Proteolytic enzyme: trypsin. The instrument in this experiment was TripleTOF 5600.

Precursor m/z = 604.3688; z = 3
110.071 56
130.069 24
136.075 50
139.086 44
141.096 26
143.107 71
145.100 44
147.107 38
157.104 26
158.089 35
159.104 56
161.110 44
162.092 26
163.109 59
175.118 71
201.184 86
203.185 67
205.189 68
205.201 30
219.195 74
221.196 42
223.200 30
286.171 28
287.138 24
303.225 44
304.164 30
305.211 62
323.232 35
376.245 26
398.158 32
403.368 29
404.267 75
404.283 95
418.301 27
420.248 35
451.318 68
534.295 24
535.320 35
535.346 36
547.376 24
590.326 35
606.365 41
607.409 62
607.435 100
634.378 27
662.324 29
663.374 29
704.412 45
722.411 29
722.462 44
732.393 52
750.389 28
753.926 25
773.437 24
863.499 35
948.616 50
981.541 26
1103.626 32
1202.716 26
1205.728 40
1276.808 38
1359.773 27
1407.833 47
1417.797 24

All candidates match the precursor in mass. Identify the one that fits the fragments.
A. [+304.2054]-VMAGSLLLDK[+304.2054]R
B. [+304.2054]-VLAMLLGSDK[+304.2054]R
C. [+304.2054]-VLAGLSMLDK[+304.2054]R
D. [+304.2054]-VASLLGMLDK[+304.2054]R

A fits best.

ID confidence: secure, 99%
Labelled peaks:
mz,ion
175.118,y1
607.409,y2
948.616,y5
1205.728,y8
1276.808,y9
1407.833,y10
704.412,y10^2
404.283,b1
535.320,b2
606.365,b3
663.374,b4
863.499,b6
158.089,y1-NH3
732.393,b5-H2O
305.211,intact tag